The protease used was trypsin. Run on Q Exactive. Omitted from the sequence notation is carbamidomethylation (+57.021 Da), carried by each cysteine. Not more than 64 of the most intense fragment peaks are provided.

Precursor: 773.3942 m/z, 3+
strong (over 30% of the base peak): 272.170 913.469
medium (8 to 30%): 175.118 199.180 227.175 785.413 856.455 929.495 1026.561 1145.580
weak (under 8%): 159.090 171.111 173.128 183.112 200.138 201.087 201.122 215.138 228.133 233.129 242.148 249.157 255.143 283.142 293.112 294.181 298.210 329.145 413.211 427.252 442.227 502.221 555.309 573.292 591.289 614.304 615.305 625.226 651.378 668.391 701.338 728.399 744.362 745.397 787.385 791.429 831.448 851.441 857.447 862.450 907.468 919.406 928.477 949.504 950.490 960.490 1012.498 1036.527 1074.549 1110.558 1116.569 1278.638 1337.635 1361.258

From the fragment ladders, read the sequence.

Charge 3+ and m/z 773.3942 put the neutral mass of the precursor at 2317.161 Da.

y series | from C-terminus | start H2O + H+ (19.018):
y1 175.118: +156.100 = R
y2 272.170: +97.052 = P
y4 502.221: +230.051 = possibly D + D
y5 615.305: +113.084 = L/I
y6 728.399: +113.094 = L/I
y7 785.413: +57.014 = G
y8 856.455: +71.042 = A
y9 913.469: +57.014 = G
y10 1026.561: +113.092 = L/I
Step from the final y ion to the whole peptide (MH+): 1291.61 = a gap (residues unknown)

The b ions, taken from the N-terminus, build up from a proton (1.007):
b2 227.175: +226.168 = possibly L/I + L/I
b3 298.210: +71.035 = A
b4 427.252: +129.042 = E
b5 555.309: +128.057 = Q
b6 668.391: +113.082 = L/I
b7 831.448: +163.057 = Y
b8 960.490: +129.042 = E
b9 1074.549: +114.059 = N
b10 1145.580: +71.031 = A

Across the two ladders, b 1145.580 to the complement of y 1026.561: 147.03 = M(+15.99)

These singly charged ions give only part of the sequence: [226.168]AEQLYENAM[+15.9949]LGAGLL[230.051]PR. Leu and Ile weigh the same, so both are written L.

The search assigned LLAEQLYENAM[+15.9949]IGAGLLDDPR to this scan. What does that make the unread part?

The gap of 226.168 is LL, calculated 226.168.
The gap of 230.051 is DD, calculated 230.054.
The whole peptide comes to 2317.162 Da, against 2317.161 measured.

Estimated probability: 99%
Fragment annotation: 272.170 = y2, 913.469 = y9, 785.413 = y7, 227.175 = b2, 175.118 = y1, 199.180 = a2, 1026.561 = y10, 1145.580 = b10, 856.455 = y8, 615.305 = y5, 555.309 = b5, 960.490 = b8, 668.391 = b6, 831.448 = b7, 329.145 = int(AEQ), 242.148 = int(QL), 502.221 = y4, 298.210 = b3, 728.399 = y6, 442.227 = int(LAEQ), 255.143 = y2-NH3, 1074.549 = b9, 201.087 = int(AE), 651.378 = b6-NH3, 744.362 = y14++, 427.252 = b4, 614.304 = y12-NH3++, 293.112 = int(YE), 171.111 = int(IG)